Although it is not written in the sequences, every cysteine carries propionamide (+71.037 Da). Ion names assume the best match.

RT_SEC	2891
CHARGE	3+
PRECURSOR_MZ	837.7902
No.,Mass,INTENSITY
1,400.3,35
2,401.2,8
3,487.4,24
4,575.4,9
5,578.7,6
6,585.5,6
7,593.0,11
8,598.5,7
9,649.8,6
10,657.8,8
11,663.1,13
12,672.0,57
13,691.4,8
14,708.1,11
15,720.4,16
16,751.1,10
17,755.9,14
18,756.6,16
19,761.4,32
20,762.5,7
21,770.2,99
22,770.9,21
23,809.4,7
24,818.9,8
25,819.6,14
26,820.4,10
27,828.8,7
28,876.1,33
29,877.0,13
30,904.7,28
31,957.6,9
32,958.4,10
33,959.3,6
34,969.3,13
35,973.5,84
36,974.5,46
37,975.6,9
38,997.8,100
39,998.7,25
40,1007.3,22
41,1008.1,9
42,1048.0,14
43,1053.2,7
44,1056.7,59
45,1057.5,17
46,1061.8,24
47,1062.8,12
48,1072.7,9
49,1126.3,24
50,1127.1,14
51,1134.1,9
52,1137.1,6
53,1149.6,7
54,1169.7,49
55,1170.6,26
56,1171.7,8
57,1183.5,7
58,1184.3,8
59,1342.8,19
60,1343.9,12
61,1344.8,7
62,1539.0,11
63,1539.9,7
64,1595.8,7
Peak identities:
400.3 y4
598.5 y6 +VV
973.5 y9 +PDY
487.4 y9^2
1072.7 y10 +V
1169.7 y11 +P
585.5 y11^2
904.7 y18^2
969.3 y19^2 +E
997.8 y20^2 +G
1061.8 y21^2 +K
708.1 y21^3
1126.3 y22^2 +E
751.1 y22^3
575.4 b5
593.0 b11^2
1342.8 b13 +SA
672.0 b13^2
720.4 b14^2 +P
770.2 b15^2 +V
818.9 b16^2 +P
957.6 b18^2 +DY
1007.3 b19^2 +V
1056.7 b20^2 +V
1183.5 b23^2 +PGV
663.1 b13-H2O^2
809.4 b16-H2O^2
761.4 b7 or y7
876.1 y17^2 or b17^2
1048.0 b20-NH3^2 or b20-H2O^2
401.2 y4 M+1
974.5 y9 M+1
1170.6 y11 M+1
1343.9 b13 M+1
Call: FLEKGEGRPAVSAPVPDYVVPGVK
Probability correct: 99%
Modifications: none
Formula: C116H183N29O33
Explained intensity: 75%
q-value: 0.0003
Precursor neutral mass: 2510.349 Da

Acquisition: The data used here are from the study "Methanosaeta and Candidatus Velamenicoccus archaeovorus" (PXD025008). Sample conditions: run type: fraction series; organism: Methanosaeta and Candidatus Velamenicoccus archaeovorus (enrichment culture); material: cells; medium: methanogenic medium with limonene as carbon source; extract: 10 000 S pellet (10kS cells); fraction: gel slice 10. Peptides were produced with trypsin as the protease. Note that the data were acquired on LTQ Orbitrap Velos with CID fragmentation. MS2 resolution: low (0.5 m/z tolerance).